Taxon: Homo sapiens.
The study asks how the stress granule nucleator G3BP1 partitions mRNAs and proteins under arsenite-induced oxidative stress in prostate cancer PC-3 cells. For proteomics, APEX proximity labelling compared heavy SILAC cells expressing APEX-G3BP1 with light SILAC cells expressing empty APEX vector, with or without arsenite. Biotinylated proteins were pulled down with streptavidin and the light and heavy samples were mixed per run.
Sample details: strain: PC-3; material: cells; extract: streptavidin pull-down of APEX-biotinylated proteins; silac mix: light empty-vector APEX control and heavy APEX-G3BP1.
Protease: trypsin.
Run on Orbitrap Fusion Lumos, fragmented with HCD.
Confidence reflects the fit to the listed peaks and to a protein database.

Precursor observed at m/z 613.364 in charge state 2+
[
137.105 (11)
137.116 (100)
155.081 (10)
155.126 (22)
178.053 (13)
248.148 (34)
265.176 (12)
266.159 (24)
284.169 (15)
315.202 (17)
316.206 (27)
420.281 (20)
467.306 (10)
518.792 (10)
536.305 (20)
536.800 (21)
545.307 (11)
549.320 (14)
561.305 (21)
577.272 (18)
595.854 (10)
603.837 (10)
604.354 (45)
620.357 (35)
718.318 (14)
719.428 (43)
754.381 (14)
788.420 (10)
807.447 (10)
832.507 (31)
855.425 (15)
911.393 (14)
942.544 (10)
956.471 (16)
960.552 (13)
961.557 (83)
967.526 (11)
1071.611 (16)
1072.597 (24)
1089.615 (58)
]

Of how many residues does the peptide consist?
Peptide length = 10 residues.

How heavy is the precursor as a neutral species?
Neutral mass = 2 × (m/z − 1.00728) = 1224.713 Da.

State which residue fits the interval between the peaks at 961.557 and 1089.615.
The interval measures 128.058 and matches glutamine (Q), residue mass 128.059.

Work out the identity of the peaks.
y1-H2O at 137.116, y1 at 155.126, b2-NH3 at 248.148, b2 at 265.176, y2-H2O at 266.159, y2 at 284.169, y3 at 420.281, b9++ at 536.305, y9-NH3++ at 536.800, y9++ at 545.307, y4 at 549.320, prec-H2O++ at 604.354, y5 at 620.357, y6 at 719.428, y7 at 832.507, b8 at 942.544, y8 at 961.557, b9 at 1071.611, y9-NH3 at 1072.597, y9 at 1089.615

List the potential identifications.
K(+8.01)QEIVAEK(+8.01)EK(+8.01)
Chance of being right: 0.99

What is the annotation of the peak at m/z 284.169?
At m/z 284.169: y2, corresponding to the last 2 residues (EK), charge 1+.

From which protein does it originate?
Coronin-1C (CORO1C, Q9ULV4), residues 205 to 214.

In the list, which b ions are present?
b2, b8 and b9.